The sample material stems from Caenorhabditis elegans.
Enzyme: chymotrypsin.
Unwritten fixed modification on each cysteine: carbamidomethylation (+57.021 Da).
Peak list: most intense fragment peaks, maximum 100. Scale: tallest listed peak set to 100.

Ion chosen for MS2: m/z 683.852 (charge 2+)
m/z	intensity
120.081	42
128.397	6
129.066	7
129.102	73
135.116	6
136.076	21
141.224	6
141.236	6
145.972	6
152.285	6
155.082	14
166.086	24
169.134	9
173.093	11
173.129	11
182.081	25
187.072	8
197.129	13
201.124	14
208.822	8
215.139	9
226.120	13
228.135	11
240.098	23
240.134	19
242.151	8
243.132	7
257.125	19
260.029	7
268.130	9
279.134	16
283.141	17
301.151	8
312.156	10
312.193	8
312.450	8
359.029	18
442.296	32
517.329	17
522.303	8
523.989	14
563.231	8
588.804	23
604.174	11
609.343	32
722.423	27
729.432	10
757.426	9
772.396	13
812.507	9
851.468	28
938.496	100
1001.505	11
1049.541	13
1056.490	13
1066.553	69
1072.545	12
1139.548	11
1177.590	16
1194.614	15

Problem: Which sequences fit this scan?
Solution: {"ATQQSEISRALY": "99%"}

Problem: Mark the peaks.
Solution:
y8: 938.496
y9: 1066.553
y5: 609.343
y7: 851.468
y6: 722.423
y1: 182.081
y10-H2O²⁺: 588.804
immonium Y: 136.076
internal-QQ: 257.125
b3-H2O: 283.141
y10-NH3: 1177.590
y10: 1194.614
b2-H2O: 155.082
internal-IS: 201.124
y9-NH3: 1049.541
b10: 1072.545
b9: 1001.505
internal-IS-CO: 173.129
b2: 173.093
internal-EI-CO: 215.139
y4: 522.303
b3: 301.151
internal-EI: 243.132

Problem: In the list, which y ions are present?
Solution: y1, y4, y5, y6, y7, y8, y9 and y10.

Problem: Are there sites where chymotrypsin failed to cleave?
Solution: Cleavage was missed after L11, for a total of 1.

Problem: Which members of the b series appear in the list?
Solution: b2, b3, b9 and b10.